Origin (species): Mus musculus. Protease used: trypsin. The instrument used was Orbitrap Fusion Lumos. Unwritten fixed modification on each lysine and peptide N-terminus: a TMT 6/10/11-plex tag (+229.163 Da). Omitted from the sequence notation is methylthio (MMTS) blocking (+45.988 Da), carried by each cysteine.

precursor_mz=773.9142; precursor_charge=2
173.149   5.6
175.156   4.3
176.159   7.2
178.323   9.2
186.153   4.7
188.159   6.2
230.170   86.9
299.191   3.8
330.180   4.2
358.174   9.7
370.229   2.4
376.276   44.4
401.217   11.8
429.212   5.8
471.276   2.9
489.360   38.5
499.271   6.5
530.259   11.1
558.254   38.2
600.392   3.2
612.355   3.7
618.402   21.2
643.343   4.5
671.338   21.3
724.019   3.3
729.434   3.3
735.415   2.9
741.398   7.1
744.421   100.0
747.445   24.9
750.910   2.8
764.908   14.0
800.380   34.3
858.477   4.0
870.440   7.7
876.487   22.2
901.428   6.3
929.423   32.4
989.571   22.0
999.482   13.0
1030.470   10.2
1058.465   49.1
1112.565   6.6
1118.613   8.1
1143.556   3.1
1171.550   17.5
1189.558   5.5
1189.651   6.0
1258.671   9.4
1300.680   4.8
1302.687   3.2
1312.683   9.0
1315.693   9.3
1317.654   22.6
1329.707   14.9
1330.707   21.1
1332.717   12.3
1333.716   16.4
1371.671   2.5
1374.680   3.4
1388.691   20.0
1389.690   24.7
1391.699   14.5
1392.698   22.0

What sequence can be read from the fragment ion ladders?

Precursor (2+) at m/z 773.9142: neutral mass 1545.814 Da.

The y ladder begins at 19.018 (water plus a proton) and is read from the C-terminus:
y1 376.276: +357.258 = K(+229.16)
y2 489.360: +113.084 = L/I
y3 618.402: +129.042 = E
y4 747.445: +129.043 = E
y5 876.487: +129.042 = E
y6 989.571: +113.084 = L/I
Interval from the last y ion to the full peptide (MH+): 557.25 = unidentified residues

b fragments, read from the N-terminus, starting with one proton (1.007):
b(n) 558.254: +557.247 = unidentified residues
b(n) 671.338: +113.084 = L/I
b(n) 800.380: +129.042 = E
b(n) 929.423: +129.043 = E
b(n) 1058.465: +129.042 = E
b(n) 1171.550: +113.085 = L/I
Gap from the last b ion to MH+ - H2O: 357.26 = K(+229.16)

From these steps alone: [557.247 Da]LEEELK. Read L as L or I.

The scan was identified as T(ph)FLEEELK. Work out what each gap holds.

(tmt)-T(ph)F weighs 557.245, for the gap of 557.247.
Calculated mass 1545.810 Da; observed 1545.814 Da.

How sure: 99%
Peak annotations: 230.17: tag ion, 376.28: y1, 489.36: y2, 530.26: a2, 558.25: b2, 600.39: y3-18, 618.40: y3, 643.34: a3, 671.34: b3, 729.43: y4-18, 747.45: y4, 764.91: prec-18^2, 800.38: b4, 858.48: y5-18, 876.49: y5, 901.43: a5, 929.42: b5, 989.57: y6, 1030.47: a6, 1058.47: b6, 1143.56: a7, 1171.55: b7